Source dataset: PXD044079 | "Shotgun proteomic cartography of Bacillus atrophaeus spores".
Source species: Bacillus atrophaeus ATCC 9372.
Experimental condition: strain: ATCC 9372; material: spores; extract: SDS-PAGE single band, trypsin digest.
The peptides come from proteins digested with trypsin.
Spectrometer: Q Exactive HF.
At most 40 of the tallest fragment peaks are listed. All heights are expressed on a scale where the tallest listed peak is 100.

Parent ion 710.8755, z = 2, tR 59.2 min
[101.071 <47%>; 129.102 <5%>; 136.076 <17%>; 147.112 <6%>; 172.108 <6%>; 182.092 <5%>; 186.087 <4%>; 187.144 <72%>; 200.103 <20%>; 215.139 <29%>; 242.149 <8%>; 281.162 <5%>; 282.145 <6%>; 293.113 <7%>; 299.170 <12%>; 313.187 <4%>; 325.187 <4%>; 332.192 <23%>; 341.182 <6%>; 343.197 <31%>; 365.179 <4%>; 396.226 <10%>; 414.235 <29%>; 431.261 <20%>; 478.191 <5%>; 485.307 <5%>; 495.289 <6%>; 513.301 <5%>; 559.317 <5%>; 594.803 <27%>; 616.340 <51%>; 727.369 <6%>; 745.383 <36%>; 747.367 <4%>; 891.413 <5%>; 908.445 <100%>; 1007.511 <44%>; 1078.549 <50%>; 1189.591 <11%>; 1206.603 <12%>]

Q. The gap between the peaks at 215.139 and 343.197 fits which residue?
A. It works out to 128.058, which fits glutamine (Q) (residue mass 128.059).

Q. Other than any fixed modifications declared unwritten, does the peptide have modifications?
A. None to report.

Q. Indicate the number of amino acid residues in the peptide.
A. 13 residues in total.

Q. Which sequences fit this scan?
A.
1. TLQAVYEGQVGQK (very strong)

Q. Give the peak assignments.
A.
* 101.071 = imm(Q)
* 129.102 = y1-H2O
* 136.076 = imm(Y)
* 147.112 = y1
* 172.108 = internal QA-CO
* 186.087 = internal GQ
* 187.144 = a2
* 200.103 = internal QA
* 215.139 = b2
* 242.149 = internal LQ
* 293.113 = internal YE
* 299.170 = internal QAV
* 313.187 = internal LQA
* 325.187 = b3-H2O
* 332.192 = y3
* 343.197 = b3
* 396.226 = b4-H2O
* 414.235 = b4
* 431.261 = y4
* 478.191 = internal YEGQ
* 485.307 = a5
* 495.289 = b5-H2O
* 513.301 = b5
* 559.317 = y5
* 594.803 = y11-H2O^2
* 616.340 = y6
* 727.369 = y7-H2O
* 745.383 = y7
* 891.413 = y8-NH3
* 908.445 = y8
* 1007.511 = y9
* 1078.549 = y10
* 1189.591 = y11-NH3
* 1206.603 = y11

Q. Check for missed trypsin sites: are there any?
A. Missed sites: 0.

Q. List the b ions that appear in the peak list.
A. b2, b3, b4 and b5.